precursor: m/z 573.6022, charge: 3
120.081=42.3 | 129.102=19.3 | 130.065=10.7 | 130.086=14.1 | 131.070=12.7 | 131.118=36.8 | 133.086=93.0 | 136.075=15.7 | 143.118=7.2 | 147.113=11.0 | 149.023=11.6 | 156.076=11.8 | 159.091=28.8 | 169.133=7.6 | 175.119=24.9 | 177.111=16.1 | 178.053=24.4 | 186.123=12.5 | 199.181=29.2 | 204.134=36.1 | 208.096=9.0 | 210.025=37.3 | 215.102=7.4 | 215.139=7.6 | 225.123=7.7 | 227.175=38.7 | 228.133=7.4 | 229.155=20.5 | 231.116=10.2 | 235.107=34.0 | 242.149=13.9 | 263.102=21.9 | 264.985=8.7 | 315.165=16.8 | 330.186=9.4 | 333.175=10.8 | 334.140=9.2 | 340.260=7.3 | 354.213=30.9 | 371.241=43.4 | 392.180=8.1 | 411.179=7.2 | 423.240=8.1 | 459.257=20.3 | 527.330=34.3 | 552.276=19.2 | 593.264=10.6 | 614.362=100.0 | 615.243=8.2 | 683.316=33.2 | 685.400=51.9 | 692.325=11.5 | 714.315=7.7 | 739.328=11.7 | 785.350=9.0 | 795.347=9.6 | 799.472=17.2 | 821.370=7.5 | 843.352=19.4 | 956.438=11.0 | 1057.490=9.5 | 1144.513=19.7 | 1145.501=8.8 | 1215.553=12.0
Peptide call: LQDFASTIEVMEEGK plus a sodium ion in place of a proton (+21.982 Da), site not determined - fairly confident
Protein match: Myosin-11 (Myh11, O08638); Residues: 1380-1394
Fragment matches:
immonium F 120.081
y1-H2O 129.102
y1-NH3 130.086
y1 147.113
y2-H2O 186.123
y2 204.134
b2-NH3 225.123
b2 242.149
y3-H2O 315.165
y3 333.175
int. DFA 334.140
y5 593.264
y6 692.325
y13²⁺ 739.328
y7 843.352
y8 956.438
y9 1057.490
y10 1144.513
y11 1215.553

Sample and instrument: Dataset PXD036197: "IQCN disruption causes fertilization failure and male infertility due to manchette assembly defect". The sample was sourced from Mus musculus. Conditions of this sample: strain: C57BL/6J; material: testis; time: 8 weeks of age; extract: calmodulin immunoprecipitation eluate. Digestion of the proteins employed trypsin. Spectrometer: Q Exactive HF. Peaks come from MaxQuant's processed lists, in which most multiply charged fragments are given as 1+.